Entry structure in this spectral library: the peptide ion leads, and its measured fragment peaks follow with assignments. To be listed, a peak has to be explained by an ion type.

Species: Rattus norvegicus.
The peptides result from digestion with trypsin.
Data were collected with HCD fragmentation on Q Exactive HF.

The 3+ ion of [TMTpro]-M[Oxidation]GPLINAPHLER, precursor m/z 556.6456
158.092 100 y(1)-NH3
175.119 390 y(1)
277.656 133 y(4)(2+)
304.161 73 y(2)
305.214 292 tag ion
306.156 33 int. APH
326.182 76 y(5)(2+)
348.203 60 int. PHL
400.218 29 y(3)-NH3
417.245 169 y(3)
420.198 39 int. NAPH
445.273 323 b(2)-CH4SO
452.249 179 b(1)
477.245 48 int. PHLE
481.275 35 a(2)
509.271 999 b(2)
537.278 68 y(4)-NH3
554.305 157 y(4)
634.331 89 y(5)-NH3
651.357 486 y(5)
655.410 279 b(4)-CH4SO
691.413 169 a(4)
704.383 28 y(6)-H2O
719.408 375 b(4)
722.394 164 y(6)
768.495 35 b(5)-CH4SO
819.411 83 y(7)-NH3
836.437 311 y(7)
882.537 37 b(6)-CH4SO
932.495 29 y(8)-NH3
949.521 107 y(8)
Estimated confidence: confident, 99%

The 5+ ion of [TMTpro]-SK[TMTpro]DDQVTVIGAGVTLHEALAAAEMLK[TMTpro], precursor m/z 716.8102
305.214 132 tag ion
451.320 999 y(1)
470.292 92 b(3)(2+)
527.804 129 b(4)(2+)
564.404 305 y(2)
591.833 187 b(5)(2+)
641.368 78 b(6)(2+)
682.888 181 b(7)-H2O(2+)
691.891 137 b(7)(2+)
732.422 117 b(8)-H2O(2+)
741.425 195 b(8)(2+)
787.110 121 b(17)(3+)
787.442 229 b(17)(3+)+i
797.968 157 b(9)(2+)
810.785 237 b(18)(3+)
811.120 462 b(18)(3+)+i
848.484 68 b(19)(3+)
872.160 133 b(20)(3+)
Estimated confidence: confident, 99%

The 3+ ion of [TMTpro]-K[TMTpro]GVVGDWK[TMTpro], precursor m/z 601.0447
159.092 128 imm W
305.215 619 tag ion
369.263 76 b(1)(2+)
397.773 220 b(2)(2+)
433.310 263 y(1)-H2O
447.308 208 b(3)(2+)
451.321 999 y(1)
496.842 79 b(4)(2+)
582.866 212 b(6)(2+)
637.400 610 y(2)
737.518 62 b(1)
752.426 55 y(3)
794.538 65 b(2)
809.449 216 y(4)
893.607 54 b(3)
908.521 113 y(5)
1064.608 128 y(7)
1164.722 66 b(6)
Estimated confidence: confident, 99%

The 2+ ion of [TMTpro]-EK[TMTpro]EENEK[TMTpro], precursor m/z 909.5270
305.214 999 tag ion
406.262 242 a(1)
434.257 575 b(1)
451.319 678 y(1)
562.349 112 y(2)-H2O
580.361 178 y(2)
692.900 142 y(6)(2+)
694.405 241 y(3)
805.437 131 y(4)-H2O
823.444 124 y(4)
838.562 242 a(2)
866.558 406 b(2)
934.479 136 y(5)-H2O
952.491 181 y(5)
995.599 383 b(3)
1124.642 219 b(4)
1238.685 151 b(5)
1367.725 152 b(6)
Estimated confidence: confident, 99%

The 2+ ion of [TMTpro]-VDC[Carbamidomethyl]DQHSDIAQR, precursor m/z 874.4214
157.109 43 y(1)-H2O
158.092 83 y(1)-NH3
175.119 560 y(1)
200.103 59 int. AQ
225.098 31 int. HS
276.065 28 int. DC[Carbamidomethyl]
286.151 119 y(2)-NH3
303.177 53 y(2)
305.214 205 tag ion
313.187 34 int. IAQ
340.125 90 int. HSD
357.188 65 y(3)-NH3
374.214 151 y(3)
376.287 159 a(1)
404.282 162 b(1)
453.209 44 int. HSDI
468.184 41 int. DQHS
470.272 60 y(4)-NH3
487.298 999 y(4)
519.310 222 b(2)
530.245 53 b(6)(2+)
564.754 25 b(7)-H2O(2+)
585.298 41 y(5)-NH3
602.324 65 y(5)
622.269 62 b(8)-H2O(2+)
631.275 231 b(8)(2+)
651.345 29 a(3)
679.339 29 b(3)
689.357 110 y(6)
794.367 216 b(4)
809.388 25 y(7)-NH3
826.416 123 y(7)
894.430 38 a(5)
922.426 154 b(5)
936.464 112 y(8)-H2O
937.447 168 y(8)-NH3
954.474 390 y(8)
1069.498 44 y(9)
1212.503 24 y(10)-NH3
1229.531 238 y(10)
1261.539 48 b(8)
1327.531 38 y(11)-NH3
1344.560 94 y(11)
Estimated confidence: confident, 99%

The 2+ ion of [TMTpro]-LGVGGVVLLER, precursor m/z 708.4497
157.108 53 y(1)-H2O
158.093 132 y(1)-NH3
175.119 999 y(1)
214.119 97 int. GVG
271.140 64 int. GVGG
287.135 106 y(2)-NH3
304.161 84 y(2)
305.214 416 tag ion
313.187 132 int. VGGV
390.303 283 a(1)
400.219 108 y(3)-NH3
417.246 112 y(3)
418.298 384 b(1)
475.320 249 b(2)
513.303 57 y(4)-NH3
530.328 117 y(4)
546.394 83 a(3)
574.389 137 b(3)
629.398 79 y(5)
631.411 80 b(4)
688.431 401 b(5)
759.505 121 a(6)
785.488 50 y(7)
787.500 455 b(6)
842.509 162 y(8)
886.568 307 b(7)
941.578 70 y(9)
998.600 383 y(10)
999.654 73 b(8)
Estimated confidence: confident, 99%